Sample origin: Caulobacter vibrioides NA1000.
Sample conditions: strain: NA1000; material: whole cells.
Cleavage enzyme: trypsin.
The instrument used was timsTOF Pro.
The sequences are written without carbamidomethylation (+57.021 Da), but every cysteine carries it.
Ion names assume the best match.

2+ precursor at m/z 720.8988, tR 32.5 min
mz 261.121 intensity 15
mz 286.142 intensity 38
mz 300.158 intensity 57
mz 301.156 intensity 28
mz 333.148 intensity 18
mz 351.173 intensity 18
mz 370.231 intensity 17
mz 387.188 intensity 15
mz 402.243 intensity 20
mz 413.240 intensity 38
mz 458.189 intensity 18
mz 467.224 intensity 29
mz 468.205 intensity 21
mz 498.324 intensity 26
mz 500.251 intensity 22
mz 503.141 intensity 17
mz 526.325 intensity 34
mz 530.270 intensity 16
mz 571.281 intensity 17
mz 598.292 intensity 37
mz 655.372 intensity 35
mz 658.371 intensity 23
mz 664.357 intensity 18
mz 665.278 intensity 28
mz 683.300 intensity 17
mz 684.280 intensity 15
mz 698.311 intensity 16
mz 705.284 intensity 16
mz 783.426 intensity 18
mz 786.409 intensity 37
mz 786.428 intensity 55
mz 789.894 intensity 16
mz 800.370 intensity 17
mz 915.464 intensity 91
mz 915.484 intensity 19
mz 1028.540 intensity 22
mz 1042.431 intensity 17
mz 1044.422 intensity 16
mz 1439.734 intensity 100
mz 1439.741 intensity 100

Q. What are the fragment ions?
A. 300.158: b3+; 402.243: y3+; 413.240: b4+; 526.325: b5+; 655.372: b6+; 658.371: y5+; 664.357: y11++; 783.426: b7+; 786.428: y6+; 915.464: y7+; 1028.540: y8+

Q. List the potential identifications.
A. LADLLEQQQQVR (secure)

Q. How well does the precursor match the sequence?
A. The calculated value is m/z 720.8939, and the resulting error is +6.8 ppm.